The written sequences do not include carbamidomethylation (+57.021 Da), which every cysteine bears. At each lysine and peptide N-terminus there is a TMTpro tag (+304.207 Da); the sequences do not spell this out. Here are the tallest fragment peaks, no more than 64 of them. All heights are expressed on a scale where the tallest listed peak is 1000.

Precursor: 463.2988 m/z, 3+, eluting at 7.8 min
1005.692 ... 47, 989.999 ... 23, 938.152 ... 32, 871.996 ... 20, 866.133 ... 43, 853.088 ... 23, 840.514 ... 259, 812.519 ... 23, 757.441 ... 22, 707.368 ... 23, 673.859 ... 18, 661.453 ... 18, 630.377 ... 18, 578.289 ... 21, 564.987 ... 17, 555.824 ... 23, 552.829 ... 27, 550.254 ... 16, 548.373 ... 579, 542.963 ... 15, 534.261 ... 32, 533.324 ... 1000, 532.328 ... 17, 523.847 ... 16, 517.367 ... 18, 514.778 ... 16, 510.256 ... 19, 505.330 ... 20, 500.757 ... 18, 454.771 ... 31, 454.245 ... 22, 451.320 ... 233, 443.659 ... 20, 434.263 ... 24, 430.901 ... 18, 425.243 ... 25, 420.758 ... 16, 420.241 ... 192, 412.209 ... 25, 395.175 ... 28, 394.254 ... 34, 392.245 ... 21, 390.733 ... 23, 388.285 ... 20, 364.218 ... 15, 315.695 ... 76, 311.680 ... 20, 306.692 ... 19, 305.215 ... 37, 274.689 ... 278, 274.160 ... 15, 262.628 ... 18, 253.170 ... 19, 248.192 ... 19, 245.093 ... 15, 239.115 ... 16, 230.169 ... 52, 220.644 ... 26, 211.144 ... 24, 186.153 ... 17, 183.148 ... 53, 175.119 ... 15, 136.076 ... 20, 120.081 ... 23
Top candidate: DLPPLPK
Conf.: 0.98
Other candidates: none close
Mods: only the fixed ones | Molecular formula: C53[13C]14H112N10[15N]4O16 | Calculated monoisotopic mass: 1386.8732 Da | Precursor mass error: +1.0 ppm | From protein: Inter-alpha-trypsin inhibitor heavy chain H5 (ITIH5, Q86UX2) | Protein positions: 288-294 | Order not fixed by the main ion series: none
Peak assignments:
1005.692 ... 47 <unknown>, 989.999 ... 23 <unknown>, 938.152 ... 32 <unknown>, 871.996 ... 20 <unknown>, 866.133 ... 43 <unknown>, 853.088 ... 23 <unknown>, 840.514 ... 259 <b5>, 812.519 ... 23 <a5>, 757.441 ... 22 <unknown>, 707.368 ... 23 <unknown>, 673.859 ... 18 <unknown>, 661.453 ... 18 <y3>, 630.377 ... 18 <b3>, 578.289 ... 21 <unknown>, 564.987 ... 17 <unknown>, 555.824 ... 23 <unknown>, 552.829 ... 27 <unknown>, 550.254 ... 16 <unknown>, 548.373 ... 579 <y2>, 542.963 ... 15 <unknown>, 534.261 ... 32 <unknown>, 533.324 ... 1000 <b2>, 532.328 ... 17 <unknown>, 523.847 ... 16 <unknown>, 517.367 ... 18 <unknown>, 514.778 ... 16 <unknown>, 510.256 ... 19 <unknown>, 505.330 ... 20 <a2>, 500.757 ... 18 <unknown>, 454.771 ... 31 <unknown>, 454.245 ... 22 <unknown>, 451.320 ... 233 <y1>, 443.659 ... 20 <unknown>, 434.263 ... 24 <unknown>, 430.901 ... 18 <unknown>, 425.243 ... 25 <unknown>, 420.758 ... 16 <unknown>, 420.241 ... 192 <b1>, 412.209 ... 25 <unknown>, 395.175 ... 28 <unknown>, 394.254 ... 34 <unknown>, 392.245 ... 21 <a1>, 390.733 ... 23 <unknown>, 388.285 ... 20 <unknown>, 364.218 ... 15 <unknown>, 315.695 ... 76 <unknown>, 311.680 ... 20 <unknown>, 306.692 ... 19 <unknown>, 305.215 ... 37 <tag ion>, 274.689 ... 278 <y2++>, 274.160 ... 15 <unknown>, 262.628 ... 18 <unknown>, 253.170 ... 19 <unknown>, 248.192 ... 19 <unknown>, 245.093 ... 15 <unknown>, 239.115 ... 16 <unknown>, 230.169 ... 52 <unknown>, 220.644 ... 26 <unknown>, 211.144 ... 24 <internal-LP>, 186.153 ... 17 <unknown>, 183.148 ... 53 <internal-LP-CO>, 175.119 ... 15 <unknown>, 136.076 ... 20 <unknown>, 120.081 ... 23 <unknown>

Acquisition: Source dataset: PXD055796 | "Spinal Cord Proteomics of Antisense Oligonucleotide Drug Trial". Sample: Homo sapiens. Sample details: run type: fraction series; material: spinal cord tissue; extract: high-pH reversed-phase peptide fraction; fraction: 05. Digestion was done with trypsin. The spectra come from Orbitrap Astral, and fragmentation was by HCD.